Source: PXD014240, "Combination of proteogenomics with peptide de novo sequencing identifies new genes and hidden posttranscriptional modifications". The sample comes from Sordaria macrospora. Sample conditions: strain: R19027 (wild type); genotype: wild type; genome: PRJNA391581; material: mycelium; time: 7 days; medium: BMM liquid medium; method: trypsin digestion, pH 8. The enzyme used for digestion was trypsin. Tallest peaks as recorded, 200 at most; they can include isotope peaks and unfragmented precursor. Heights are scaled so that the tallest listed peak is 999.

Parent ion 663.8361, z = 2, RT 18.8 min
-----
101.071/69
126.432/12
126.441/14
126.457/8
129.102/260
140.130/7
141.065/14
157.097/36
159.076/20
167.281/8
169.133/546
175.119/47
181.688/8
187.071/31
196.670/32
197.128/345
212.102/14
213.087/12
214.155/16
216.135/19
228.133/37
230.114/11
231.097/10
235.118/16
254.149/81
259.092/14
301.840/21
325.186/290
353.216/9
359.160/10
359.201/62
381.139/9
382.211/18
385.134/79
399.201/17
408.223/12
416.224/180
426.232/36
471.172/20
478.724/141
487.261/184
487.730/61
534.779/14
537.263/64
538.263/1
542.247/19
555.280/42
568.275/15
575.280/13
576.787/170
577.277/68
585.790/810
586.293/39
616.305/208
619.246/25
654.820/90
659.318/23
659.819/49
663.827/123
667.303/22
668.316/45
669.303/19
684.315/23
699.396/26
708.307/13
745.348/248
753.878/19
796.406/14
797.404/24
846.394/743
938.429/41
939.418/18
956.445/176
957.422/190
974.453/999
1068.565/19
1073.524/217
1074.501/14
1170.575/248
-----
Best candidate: GVPVQTEEAGPSR
Reliability: firm
Modified residues: none
Mass error: +0.1 ppm
Share of listed intensity explained: 87%
Bonds covered: 10 of 12
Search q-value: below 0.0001
Protein: Uncharacterized protein (SMACR_02699, A0A8S9A2H6)
Species: Sordaria macrospora
Precursor neutral mass: 1325.658 Da
Stretches of unproven order: G1-V2, P11-S12
Annotation: y_9+ (974.453), y_11++ (585.790), y_8+ (846.394), int VP-CO (169.133), int VP (197.128), int PVQ (325.186), a_2+ (129.102), y_7+ (745.348), y_11+ (1170.575), y_10+ (1073.524), y_6+ (616.305), y_9-NH3+ (957.422), y_5+ (487.261), y_4+ (416.224), y_9-H2O+ (956.445), y_11-H2O++ (576.787), y_9-H2O++ (478.724), b_3+ (254.149), Imm-Q (101.071), y_11-NH3++ (577.277), y_10++ (537.263), y_3+ (359.201), y_9++ (487.730), y_1+ (175.119), int PVQTE (555.280), y_11++ M+1 (586.293), int VQ (228.133), b_2+ (157.097), int PVQT (426.232), int PVQTEE (684.315), y_4-NH3+ (399.201), int EE (259.092), int QT-H2O (212.102), int TE-H2O (213.087), int QT (230.114), int TE (231.097), b_4+ (353.216)